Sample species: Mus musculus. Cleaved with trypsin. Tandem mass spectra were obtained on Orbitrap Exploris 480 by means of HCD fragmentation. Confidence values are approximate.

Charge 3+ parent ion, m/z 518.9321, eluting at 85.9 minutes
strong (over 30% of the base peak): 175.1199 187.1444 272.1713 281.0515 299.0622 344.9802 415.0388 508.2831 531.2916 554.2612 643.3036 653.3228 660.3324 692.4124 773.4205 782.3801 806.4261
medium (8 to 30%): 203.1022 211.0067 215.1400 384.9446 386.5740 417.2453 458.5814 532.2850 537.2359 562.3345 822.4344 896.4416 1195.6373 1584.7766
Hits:
1) KFYDVELENLER | confident, 99%
Theoretical neutral mass: 1553.7726 Da; Mass error: +1.2 ppm; Share of listed intensity explained: 39%; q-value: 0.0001; Species: Mus musculus; Order not fixed by the main ion series: K1-D4, L10-E11
Ions assigned: {"175.1199": "y1", "417.2453": "y3", "531.2916": "y4", "660.3324": "y5", "773.4205": "y6", "554.2612": "b4", "653.3228": "b5", "782.3801": "b6", "643.3036": "y5-NH3", "537.2359": "b4-NH3"}